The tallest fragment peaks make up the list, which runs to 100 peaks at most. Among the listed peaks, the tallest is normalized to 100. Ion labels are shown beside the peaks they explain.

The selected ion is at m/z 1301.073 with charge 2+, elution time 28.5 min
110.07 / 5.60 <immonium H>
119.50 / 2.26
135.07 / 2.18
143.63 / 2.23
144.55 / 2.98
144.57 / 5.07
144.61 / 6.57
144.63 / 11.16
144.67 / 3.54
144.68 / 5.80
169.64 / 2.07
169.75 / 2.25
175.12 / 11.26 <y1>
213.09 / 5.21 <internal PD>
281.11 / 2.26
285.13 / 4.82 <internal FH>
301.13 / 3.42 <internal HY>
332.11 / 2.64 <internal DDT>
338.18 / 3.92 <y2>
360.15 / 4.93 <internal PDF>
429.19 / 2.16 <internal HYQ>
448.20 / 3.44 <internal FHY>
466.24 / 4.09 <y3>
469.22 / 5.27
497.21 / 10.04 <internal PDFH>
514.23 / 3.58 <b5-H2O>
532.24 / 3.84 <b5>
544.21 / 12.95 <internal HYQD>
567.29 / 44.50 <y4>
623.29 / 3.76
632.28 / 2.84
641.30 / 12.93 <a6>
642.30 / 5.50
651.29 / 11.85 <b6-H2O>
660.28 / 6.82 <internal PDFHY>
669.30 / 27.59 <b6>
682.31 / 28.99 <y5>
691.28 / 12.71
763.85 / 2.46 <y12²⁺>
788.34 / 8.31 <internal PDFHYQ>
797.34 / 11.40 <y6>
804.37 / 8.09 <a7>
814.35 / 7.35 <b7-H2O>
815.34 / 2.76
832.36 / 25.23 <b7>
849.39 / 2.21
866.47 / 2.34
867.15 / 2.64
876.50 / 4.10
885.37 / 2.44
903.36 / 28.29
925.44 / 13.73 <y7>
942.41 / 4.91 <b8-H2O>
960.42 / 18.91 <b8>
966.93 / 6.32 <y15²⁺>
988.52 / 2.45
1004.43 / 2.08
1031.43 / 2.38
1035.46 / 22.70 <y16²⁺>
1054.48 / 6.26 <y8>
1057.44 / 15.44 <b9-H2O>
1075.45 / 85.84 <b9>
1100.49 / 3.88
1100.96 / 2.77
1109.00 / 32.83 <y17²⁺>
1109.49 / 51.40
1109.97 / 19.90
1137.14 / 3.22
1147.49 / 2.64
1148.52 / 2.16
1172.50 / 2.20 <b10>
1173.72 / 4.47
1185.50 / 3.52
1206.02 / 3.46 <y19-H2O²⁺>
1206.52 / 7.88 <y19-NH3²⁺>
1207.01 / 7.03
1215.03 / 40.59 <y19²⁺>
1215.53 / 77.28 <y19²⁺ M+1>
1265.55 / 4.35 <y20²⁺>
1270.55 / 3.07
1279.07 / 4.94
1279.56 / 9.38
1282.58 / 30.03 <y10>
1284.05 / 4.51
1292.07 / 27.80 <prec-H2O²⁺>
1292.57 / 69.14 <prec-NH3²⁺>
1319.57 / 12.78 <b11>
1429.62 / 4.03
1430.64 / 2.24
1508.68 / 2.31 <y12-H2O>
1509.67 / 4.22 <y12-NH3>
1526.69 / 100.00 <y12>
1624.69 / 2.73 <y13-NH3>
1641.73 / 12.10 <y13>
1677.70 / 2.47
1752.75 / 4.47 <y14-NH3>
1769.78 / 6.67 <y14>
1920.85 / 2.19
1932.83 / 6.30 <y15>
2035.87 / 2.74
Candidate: ATPDFHYQDPFPMEKDDTQYR (0.99)
PTMs: none; Formula: C116H161N29O38S; Explained intensity: 77%; Bonds covered: 18 of 20; Protein: Fumarate hydratase class I (Amuc_2144, B2UPS4); Residues: 2-22; Species: Akkermansia muciniphila; Measured neutral mass: 2600.131 Da

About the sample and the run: Sample from Akkermansia muciniphila ATCC BAA-835. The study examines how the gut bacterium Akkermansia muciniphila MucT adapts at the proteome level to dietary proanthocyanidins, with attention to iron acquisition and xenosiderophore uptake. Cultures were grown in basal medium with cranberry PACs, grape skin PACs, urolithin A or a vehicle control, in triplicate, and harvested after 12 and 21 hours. The sample: strain: MucT (ATCC BAA-835); material: cells; medium: basal medium; treatment: vehicle control; time: 21 h. The protease used was trypsin. Acquisition: HCD on Orbitrap Exploris 480.